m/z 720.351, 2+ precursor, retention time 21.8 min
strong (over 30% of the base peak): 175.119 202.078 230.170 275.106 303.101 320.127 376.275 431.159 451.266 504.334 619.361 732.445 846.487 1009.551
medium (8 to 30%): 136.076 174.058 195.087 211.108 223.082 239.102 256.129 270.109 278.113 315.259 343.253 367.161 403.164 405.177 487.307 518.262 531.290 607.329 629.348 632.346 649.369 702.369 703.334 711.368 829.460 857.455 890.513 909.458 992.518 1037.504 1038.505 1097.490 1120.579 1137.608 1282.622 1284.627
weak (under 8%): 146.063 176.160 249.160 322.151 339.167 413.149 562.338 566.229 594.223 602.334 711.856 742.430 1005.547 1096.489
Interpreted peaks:
ion	m/z
y1	376.275
y2	504.334
y3	619.361
y4	732.445
y5	846.487
y6	1009.551
y7	1137.608
b1	174.058
b2	303.101
b3	431.159
b4	594.223
y2-NH3	487.307
y3-NH3	602.334
y5-NH3	829.460
y6-NH3	992.518
y7-NH3	1120.579
b3-H2O	413.149
a1	146.063
a2	275.106
a3	403.164
a4	566.229
internal YN	278.113
Y immonium	136.076
whole tag	230.170
Putative IDs:
1. [Acetyl]-MEQYNIDQK[TMT6plex] (0.90)
Formula: C59[13C]4H99N14[15N]O21S; Cleavages seen: 8 of 8; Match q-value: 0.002; Measured neutral mass: 1438.687 Da; Order taken from the database: none

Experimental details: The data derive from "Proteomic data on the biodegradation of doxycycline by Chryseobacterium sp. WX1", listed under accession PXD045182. The sample was sourced from Chryseobacterium sp. P567. Recorded for this sample: strain: WX1; material: cells; time: 24 h; medium: doxycycline degradation medium. Enzyme used for proteolysis: trypsin. Mass spectrometer: Orbitrap Exploris 480. Fragmentation method: HCD.